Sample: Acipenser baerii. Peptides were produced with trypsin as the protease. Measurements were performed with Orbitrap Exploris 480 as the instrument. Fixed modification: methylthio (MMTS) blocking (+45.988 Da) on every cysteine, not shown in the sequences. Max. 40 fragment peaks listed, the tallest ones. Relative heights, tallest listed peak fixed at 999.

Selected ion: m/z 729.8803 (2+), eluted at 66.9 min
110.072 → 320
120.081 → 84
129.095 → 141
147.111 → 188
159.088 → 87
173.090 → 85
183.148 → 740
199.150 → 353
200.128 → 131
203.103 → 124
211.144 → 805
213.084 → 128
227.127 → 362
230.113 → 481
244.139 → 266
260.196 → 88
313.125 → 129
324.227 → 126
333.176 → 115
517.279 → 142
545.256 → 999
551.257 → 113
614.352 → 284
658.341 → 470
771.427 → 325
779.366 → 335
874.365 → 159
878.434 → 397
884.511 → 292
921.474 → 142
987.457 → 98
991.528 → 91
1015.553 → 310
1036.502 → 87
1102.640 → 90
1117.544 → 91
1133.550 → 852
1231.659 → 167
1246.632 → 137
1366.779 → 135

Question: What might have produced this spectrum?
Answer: GDASLMLILPDEGK
Certainty: 0.99

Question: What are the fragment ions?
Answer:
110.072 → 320 [?]
120.081 → 84 [?]
129.095 → 141 [?]
147.111 → 188 [y1]
159.088 → 87 [?]
173.090 → 85 [?]
183.148 → 740 [?]
199.150 → 353 [?]
200.128 → 131 [?]
203.103 → 124 [?]
211.144 → 805 [?]
213.084 → 128 [?]
227.127 → 362 [?]
230.113 → 481 [?]
244.139 → 266 [?]
260.196 → 88 [?]
313.125 → 129 [?]
324.227 → 126 [internal ILP]
333.176 → 115 [y3]
517.279 → 142 [?]
545.256 → 999 [y5]
551.257 → 113 [?]
614.352 → 284 [?]
658.341 → 470 [y6]
771.427 → 325 [y7]
779.366 → 335 [?]
874.365 → 159 [?]
878.434 → 397 [?]
884.511 → 292 [y8]
921.474 → 142 [?]
987.457 → 98 [?]
991.528 → 91 [?]
1015.553 → 310 [y9]
1036.502 → 87 [?]
1102.640 → 90 [?]
1117.544 → 91 [?]
1133.550 → 852 [?]
1231.659 → 167 [?]
1246.632 → 137 [?]
1366.779 → 135 [?]